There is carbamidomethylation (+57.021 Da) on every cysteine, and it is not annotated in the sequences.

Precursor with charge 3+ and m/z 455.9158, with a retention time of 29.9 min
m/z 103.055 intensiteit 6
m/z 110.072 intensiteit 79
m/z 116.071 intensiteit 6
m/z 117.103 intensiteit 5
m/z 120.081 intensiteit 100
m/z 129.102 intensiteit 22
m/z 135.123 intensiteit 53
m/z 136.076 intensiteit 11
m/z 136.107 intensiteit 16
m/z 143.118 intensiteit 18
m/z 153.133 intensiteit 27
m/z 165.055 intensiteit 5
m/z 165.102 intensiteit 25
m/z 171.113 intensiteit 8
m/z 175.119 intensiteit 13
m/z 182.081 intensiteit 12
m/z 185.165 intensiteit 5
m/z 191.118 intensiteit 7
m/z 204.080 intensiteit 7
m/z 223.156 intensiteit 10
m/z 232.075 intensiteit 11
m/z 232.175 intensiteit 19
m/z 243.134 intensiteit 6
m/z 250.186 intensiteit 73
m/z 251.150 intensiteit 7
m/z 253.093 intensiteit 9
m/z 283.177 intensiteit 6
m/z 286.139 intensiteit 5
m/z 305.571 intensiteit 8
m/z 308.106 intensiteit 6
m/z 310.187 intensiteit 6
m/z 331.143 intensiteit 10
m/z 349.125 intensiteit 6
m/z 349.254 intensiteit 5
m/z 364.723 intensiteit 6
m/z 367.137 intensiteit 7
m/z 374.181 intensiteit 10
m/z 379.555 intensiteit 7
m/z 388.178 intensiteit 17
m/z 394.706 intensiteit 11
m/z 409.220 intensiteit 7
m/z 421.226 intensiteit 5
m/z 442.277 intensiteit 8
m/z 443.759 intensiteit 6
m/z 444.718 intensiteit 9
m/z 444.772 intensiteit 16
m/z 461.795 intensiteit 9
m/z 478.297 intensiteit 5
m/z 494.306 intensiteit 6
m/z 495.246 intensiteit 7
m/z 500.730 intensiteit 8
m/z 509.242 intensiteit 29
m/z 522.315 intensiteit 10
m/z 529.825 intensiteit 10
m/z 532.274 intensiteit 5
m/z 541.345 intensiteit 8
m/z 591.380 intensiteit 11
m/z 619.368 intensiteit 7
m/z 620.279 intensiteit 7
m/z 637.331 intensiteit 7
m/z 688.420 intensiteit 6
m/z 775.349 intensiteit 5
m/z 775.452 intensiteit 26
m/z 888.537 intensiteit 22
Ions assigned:
153.13 → y(1)
250.19 → y(2)
349.25 → y(3)
478.30 → y(4)
591.38 → y(5)
364.72 → y(6) 2+
443.76 → y(8) 2+
379.56 → y(10) 3+
367.14 → b(3)
775.35 → b(7)
388.18 → b(7) 2+
444.72 → b(8) 2+
509.24 → b(9) 2+
135.12 → y(1)-H2O
136.11 → y(1)-NH3
232.18 → y(2)-H2O
349.13 → b(3)-H2O
620.28 → b(6)-H2O
500.73 → b(9)-NH3 2+
409.22 → int(HISA)
110.07 → imm H
Call: NDHISAHLEVPK[Label:13C(6)]
Posterior probability: 90%
Modified residues: a heavy SILAC label on K12
Formula: C53[13C]6H94N18O19
Theoretical neutral mass: 1364.7144 Da
Share of listed intensity explained: 44%
Cleavages seen: 9 of 11
From protein: Titin (Ttn, A2ASS6)
Neutral mass: 1364.726 Da
Order not shown by the fragments: N1-D2, S5-A6

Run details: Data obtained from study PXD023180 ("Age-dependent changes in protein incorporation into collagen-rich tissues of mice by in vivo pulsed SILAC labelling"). Sample source (organism): Mus musculus. Sample details: treatment: pulsed SILAC heavy lysine diet. Digested with trypsin. Acquired with HCD fragmentation.